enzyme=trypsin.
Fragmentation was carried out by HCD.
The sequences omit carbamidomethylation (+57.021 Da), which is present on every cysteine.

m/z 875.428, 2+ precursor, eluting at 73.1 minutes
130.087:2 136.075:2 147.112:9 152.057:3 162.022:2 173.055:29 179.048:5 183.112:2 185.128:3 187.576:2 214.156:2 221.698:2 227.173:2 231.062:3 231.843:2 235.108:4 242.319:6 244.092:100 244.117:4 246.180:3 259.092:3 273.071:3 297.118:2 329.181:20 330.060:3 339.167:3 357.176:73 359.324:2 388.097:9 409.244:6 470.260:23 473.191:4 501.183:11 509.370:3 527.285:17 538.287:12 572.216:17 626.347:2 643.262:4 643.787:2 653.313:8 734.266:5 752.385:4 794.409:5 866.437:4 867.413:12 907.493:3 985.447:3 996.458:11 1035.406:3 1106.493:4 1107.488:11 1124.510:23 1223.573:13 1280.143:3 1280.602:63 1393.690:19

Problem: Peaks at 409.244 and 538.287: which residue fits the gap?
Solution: The spacing comes out at 129.043. That corresponds to glutamate (E), residue mass 129.043.

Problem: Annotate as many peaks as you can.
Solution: 147.112 = y1, 246.180 = y2, 409.244 = y3, 538.287 = y4, 653.313 = y5, 752.385 = y6, 867.413 = y7, 996.458 = y8, 1124.510 = y9, 1223.573 = y10, 1280.602 = y11, 1393.690 = y12, 173.055 = b1, 244.092 = b2, 357.176 = b3, 470.260 = b4, 527.285 = b5, 626.347 = b6, 130.087 = y1-NH3, 1106.493 = y9-H2O, 1107.488 = y9-NH3, 339.167 = b3-H2O, 329.181 = a3, 866.437 = parent-H2O²⁺, 185.128 = internal AL, 227.173 = internal LL, 136.075 = imm(Y)

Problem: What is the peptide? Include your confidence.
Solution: [Carbamyl]-EALLGVQEDVDEYVK (almost certain)

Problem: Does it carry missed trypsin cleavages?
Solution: None present.